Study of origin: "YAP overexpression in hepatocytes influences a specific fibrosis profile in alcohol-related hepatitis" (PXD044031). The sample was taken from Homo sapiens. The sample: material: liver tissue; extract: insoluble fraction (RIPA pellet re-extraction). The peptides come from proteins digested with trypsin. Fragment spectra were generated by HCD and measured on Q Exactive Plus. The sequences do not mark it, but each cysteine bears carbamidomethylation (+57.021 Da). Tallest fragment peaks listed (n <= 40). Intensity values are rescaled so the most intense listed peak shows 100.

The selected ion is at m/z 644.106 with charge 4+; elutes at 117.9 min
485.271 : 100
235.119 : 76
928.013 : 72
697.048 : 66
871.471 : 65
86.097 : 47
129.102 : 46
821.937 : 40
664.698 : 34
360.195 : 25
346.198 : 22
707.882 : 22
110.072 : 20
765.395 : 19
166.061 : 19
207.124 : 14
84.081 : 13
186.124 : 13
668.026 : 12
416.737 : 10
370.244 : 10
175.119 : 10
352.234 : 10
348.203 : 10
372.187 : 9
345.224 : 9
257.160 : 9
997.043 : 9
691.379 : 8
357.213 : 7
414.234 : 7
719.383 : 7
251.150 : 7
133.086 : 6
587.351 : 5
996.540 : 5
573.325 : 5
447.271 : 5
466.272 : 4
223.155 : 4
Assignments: 84.081: immonium K-NH3, 86.097: immonium L/I, 110.072: immonium H, 175.119: y1, 186.124: int GK, 207.124: int PH-CO, 223.155: int HL-CO, 235.119: int PH, 251.150: int HL, 257.160: b3, 345.224: y3, 348.203: int PHL, 352.234: b4-H2O, 357.213: int KLD, 360.195: b7(2+), 370.244: b4, 414.234: int GKLD, 416.737: b8(2+), 447.271: int PHLV, 466.272: b9(2+), 485.271: b5, 587.351: y5, 664.698: y17(3+), 697.048: y18(3+), 707.882: y12(2+), 719.383: b7, 765.395: y13(2+), 821.937: y14(2+), 871.471: y15(2+), 928.013: y16(2+), 996.540: y17(2+), 997.043: y17(2+)+i
Possible peptides:
1) AGKLDPHLVLDQLRCNGVLEGIR	secure, 99%
Calculated monoisotopic mass: 2572.3908 Da | Intensity explained: 86% | Bonds covered: 12 of 22 | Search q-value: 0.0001